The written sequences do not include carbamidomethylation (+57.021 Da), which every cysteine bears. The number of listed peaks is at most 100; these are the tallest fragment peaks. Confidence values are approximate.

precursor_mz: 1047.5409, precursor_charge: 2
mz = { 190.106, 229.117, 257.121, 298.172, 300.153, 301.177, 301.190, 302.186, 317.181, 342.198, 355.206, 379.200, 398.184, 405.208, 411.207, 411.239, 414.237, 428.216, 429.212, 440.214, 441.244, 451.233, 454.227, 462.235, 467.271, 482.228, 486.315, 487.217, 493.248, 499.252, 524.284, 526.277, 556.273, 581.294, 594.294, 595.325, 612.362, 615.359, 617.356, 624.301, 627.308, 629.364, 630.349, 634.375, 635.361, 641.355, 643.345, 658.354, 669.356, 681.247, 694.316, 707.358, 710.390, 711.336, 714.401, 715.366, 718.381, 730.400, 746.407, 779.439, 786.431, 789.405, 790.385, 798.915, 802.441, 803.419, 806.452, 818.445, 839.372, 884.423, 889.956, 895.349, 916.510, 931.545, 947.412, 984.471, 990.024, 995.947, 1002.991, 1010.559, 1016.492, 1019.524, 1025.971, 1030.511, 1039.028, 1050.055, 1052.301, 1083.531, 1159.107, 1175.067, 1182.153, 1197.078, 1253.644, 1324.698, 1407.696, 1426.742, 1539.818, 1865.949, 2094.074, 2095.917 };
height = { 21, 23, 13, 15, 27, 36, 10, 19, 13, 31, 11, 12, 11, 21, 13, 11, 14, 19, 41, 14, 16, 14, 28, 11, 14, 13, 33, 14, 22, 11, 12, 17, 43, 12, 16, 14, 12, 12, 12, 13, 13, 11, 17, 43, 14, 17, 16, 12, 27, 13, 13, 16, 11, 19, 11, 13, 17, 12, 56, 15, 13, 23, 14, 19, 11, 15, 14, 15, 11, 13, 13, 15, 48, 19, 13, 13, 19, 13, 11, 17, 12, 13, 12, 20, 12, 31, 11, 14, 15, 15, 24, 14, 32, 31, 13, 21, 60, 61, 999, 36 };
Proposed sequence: DLAQAGLTAYCPSLFGKPGK
Match confidence: 90%
Close rivals: -
Modified residues: only the fixed ones | Molecular formula: C94H148N24O28S | Error: +2.7 ppm | Cleavages seen: 10 of 19 | Source protein: Esterase lipase family protein (CCNA_00037, A0A0H3C2K6) | Measured neutral mass: 2093.067 Da | Order not fixed by the main ion series: Y10-K17, P18-K20
Marked peaks:
b(2): 229.12
b(3): 300.15
y(3): 301.19
b(4): 428.22
b(5)-NH3: 482.23
b(5): 499.25
b(6): 556.27
b(7): 669.36
y(15)-H2O²⁺: 789.41
y(19)²⁺: 990.02
precursor-NH3²⁺: 1039.03
y(11): 1253.64
y(12): 1324.70
y(13)-H2O: 1407.70
y(18): 1865.95
precursor: 2094.07

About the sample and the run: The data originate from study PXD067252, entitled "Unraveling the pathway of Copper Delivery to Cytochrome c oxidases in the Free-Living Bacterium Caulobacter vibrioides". Species sampled: Caulobacter vibrioides NA1000. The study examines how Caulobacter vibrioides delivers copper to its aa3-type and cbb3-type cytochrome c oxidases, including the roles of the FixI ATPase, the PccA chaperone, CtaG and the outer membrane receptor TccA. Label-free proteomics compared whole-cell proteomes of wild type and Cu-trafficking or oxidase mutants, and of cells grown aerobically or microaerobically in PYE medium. Sample conditions: strain: NA1000; material: whole cells. Cleavage enzyme: trypsin. Acquisition instrument: timsTOF Pro.